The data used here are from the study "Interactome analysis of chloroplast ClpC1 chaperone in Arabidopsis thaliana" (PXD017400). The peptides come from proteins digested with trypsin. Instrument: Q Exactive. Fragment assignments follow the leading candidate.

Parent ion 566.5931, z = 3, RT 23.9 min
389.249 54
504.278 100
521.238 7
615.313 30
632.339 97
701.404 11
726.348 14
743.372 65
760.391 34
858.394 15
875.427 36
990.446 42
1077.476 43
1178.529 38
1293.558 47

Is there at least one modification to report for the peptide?
The answer is no.

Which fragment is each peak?
m/z 504.28: y4
m/z 632.34: y5
m/z 743.37: y6-NH3
m/z 389.25: y3
m/z 1293.56: y11
m/z 1077.48: y9
m/z 990.45: y8
m/z 1178.53: y10
m/z 875.43: y7
m/z 760.39: y6
m/z 615.31: y5-NH3
m/z 858.39: y7-NH3

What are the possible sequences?
GLAYDTSDDQQDITR
Match confidence: 99%